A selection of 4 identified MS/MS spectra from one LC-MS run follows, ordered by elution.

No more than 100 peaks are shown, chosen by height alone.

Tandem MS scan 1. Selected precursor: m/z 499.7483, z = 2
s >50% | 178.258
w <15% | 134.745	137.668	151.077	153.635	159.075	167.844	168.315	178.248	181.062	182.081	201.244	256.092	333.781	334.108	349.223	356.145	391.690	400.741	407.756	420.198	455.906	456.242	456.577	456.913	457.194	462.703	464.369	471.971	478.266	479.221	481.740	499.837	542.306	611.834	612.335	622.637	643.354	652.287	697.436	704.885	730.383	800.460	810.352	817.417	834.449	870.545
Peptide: SRNAITSSY, fairly confident
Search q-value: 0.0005
Order not fixed by the main ion series: S1-I5
Ion assignments:
y1 182.08
y3 356.15
y4 457.19
b5 542.31
b6 643.35
b7 730.38
b8 817.42

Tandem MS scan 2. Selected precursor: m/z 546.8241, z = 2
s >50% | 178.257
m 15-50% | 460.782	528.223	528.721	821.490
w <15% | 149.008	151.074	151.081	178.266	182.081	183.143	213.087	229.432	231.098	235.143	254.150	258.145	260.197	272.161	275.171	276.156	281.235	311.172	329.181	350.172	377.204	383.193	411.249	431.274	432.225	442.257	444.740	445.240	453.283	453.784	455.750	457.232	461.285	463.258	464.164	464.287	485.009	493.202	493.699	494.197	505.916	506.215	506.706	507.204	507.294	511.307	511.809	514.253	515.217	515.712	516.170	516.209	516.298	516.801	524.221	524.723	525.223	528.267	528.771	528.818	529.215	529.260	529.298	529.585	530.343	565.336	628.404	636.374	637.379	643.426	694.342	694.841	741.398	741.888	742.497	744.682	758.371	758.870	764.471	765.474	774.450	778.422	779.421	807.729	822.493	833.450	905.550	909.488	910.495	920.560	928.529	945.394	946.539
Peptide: ATVGKATGFLK, confident
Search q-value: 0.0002
Protein match: ATP-citrate synthase (ACLY, P53396)
Location: 93-103
Protein's organism: Homo sapiens
Order not fixed by the main ion series: G8-F9
Ion assignments:
b3-H2O 254.15
int. TVG 258.15
y2 260.20
b3 272.16
b4-H2O 311.17
b4 329.18
y8 2+ 411.25
y9 2+ 460.78
y9 2+ 13C 461.29
y4 464.29
y10 2+ 511.31
y10 2+ 13C 511.81
y5 565.34
y6 636.37
y6 13C 637.38
y7 764.47
y7 13C 765.47
y8 821.49
y8 13C 822.49
b9 833.45
y9 920.56
b10-H2O 928.53
b10 946.54
Likely also present: SVYVLVRQK, charge 2, m/z 546.33; its peaks: y2 275.17, b3 350.17, y3 431.27, y4 530.34, y5 643.43, y6 742.50

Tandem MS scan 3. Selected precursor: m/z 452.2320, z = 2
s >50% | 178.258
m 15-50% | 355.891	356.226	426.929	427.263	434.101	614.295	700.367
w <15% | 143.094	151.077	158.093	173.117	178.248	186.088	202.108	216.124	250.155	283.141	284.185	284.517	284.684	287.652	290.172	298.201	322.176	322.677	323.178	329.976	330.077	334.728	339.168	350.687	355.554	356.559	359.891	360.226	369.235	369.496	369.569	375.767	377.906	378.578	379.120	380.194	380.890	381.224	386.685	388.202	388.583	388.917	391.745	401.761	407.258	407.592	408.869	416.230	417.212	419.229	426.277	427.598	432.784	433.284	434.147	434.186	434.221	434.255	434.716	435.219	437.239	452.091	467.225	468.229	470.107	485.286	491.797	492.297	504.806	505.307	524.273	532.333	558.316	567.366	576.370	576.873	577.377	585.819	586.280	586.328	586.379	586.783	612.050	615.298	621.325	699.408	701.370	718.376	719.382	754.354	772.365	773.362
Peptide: NAPPSFGTL, confident
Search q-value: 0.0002
Protein match: Apoptosis-stimulating of p53 protein 2 (TP53BP2, Q13625)
Location: 467-475
Protein's organism: Homo sapiens
Order not fixed by the main ion series: N1-A2, G7-T8
Ion assignments:
a2 158.09
b2 186.09
b3 283.14
y3 290.17
b4 380.19
y4-H2O 419.23
y4 437.24
b5 467.23
b5 13C 468.23
y5 524.27
b6 614.30
b6 13C 615.30
y6 621.33
y7-H2O 700.37
y7-H2O 13C 701.37
y7 718.38
y7 13C 719.38
b8-H2O 754.35
b8 772.37
b8 13C 773.36

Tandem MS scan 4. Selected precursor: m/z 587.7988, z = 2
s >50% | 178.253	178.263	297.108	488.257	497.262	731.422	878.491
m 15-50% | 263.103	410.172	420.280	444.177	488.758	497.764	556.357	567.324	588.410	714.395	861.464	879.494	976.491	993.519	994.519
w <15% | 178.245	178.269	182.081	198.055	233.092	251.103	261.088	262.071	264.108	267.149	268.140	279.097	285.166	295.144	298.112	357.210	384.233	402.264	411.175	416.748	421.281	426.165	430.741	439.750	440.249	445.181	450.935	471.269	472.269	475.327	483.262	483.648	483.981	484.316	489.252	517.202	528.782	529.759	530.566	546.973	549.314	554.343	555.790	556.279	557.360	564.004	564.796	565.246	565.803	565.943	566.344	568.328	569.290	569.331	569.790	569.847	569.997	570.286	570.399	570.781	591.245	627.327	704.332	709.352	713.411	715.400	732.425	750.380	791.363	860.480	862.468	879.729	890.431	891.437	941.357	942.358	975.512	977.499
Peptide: QRVSIFFDY, confident
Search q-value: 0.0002
Protein match: V-type proton ATPase subunit H (ATP6V1H, Q9UI12)
Location: 106-114
Protein's organism: Homo sapiens
Order not fixed by the main ion series: Q1-R2
Ion assignments:
y1 182.08
int. FD 263.10
int. FD 13C 264.11
int. FF-CO 267.15
b2-NH3 268.14
y2-H2O 279.10
b2 285.17
int. FF 295.14
y2 297.11
y2 13C 298.11
b6-H2O 2+ 357.21
b3 384.23
int. FFD 410.17
int. FFD 13C 411.18
y3-H2O 426.17
b7-H2O 2+ 430.74
b7 2+ 439.75
b7 2+ 13C 440.25
y3 444.18
y3 13C 445.18
b4 471.27
b4 13C 472.27
b8-H2O 2+ 488.26
b8-H2O 2+ 13C 488.76
b8 2+ 497.26
b8 2+ 13C 497.76
b5-H2O 566.34
b5-NH3 567.32
b5-NH3 13C 568.33
y4 591.25
y5 704.33
b6-H2O 713.41
b6-NH3 714.40
b6-NH3 13C 715.40
b6 731.42
b6 13C 732.43
y6 791.36
b7-H2O 860.48
b7-NH3 861.46
b7-NH3 13C 862.47
b7 878.49
b7 13C 879.49
y7 890.43
y7 13C 891.44
b8-H2O 975.51
b8-NH3 976.49
b8-NH3 13C 977.50
b8 993.52
b8 13C 994.52

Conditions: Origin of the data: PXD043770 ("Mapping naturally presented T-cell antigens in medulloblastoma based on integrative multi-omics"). The biological source of the sample is Homo sapiens. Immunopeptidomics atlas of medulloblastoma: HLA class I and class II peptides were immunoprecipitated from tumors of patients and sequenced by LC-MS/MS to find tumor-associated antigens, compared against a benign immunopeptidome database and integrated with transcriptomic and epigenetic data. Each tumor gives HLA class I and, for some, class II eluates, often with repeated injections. Sample conditions: material: brain tumor tissue; clinical group: medulloblastoma; extract: HLA class I immunoprecipitation (W6/32). The peptides were measured without protease digestion. Which instrument and fragmentation? Orbitrap Fusion Lumos and CID.